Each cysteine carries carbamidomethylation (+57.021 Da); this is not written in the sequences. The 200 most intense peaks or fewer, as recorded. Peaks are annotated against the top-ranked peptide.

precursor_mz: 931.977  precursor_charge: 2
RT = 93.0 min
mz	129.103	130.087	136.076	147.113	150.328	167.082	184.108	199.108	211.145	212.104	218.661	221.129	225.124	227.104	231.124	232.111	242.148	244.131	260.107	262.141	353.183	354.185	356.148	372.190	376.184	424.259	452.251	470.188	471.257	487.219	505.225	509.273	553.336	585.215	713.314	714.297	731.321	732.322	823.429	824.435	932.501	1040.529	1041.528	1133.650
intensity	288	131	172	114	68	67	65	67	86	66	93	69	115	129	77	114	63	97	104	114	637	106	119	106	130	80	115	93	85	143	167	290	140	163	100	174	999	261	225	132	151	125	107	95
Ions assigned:
731.321,y6
353.183,b3
509.273,b5
129.103,y1-H2O
732.322,y6 isotope
823.429,b8
714.297,y6-NH3
505.225,y4
585.215,int(PEEND)
487.219,y4-H2O
824.435,b8 isotope
130.087,y1-NH3
376.184,y3
227.104,int(PE)
1040.529,y9
356.148,int(PEE)
452.251,b4
225.124,b2
262.141,y2
147.113,y1
1041.528,y9 isotope
354.185,b3 isotope
372.190,int(GAKD)
713.314,y6-H2O
244.131,y2-H2O
470.188,int(PEEN)
211.145,int(PL)
424.259,a4
199.108,int(PE-CO)
242.148,int(LQ)
Rank 1: (pyro)-QLQVGAKDPLVPEENDK
Confidence in the match: 99%
Modified residues: cyclisation to pyroglutamate on the N-terminus | Theoretical neutral mass: 1861.9422 Da | Intensity explained: 80% | Bond coverage: 10 of 16 | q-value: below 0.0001

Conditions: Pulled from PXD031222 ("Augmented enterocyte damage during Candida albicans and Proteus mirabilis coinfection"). The study's record names Candida albicans and Proteus mirabilis HI4320. The sample: strain: HI4320; medium: KBM cell culture medium; treatment: none (unconditioned medium); time: 5 h. Protease: trypsin. Spectra from Q Exactive HF.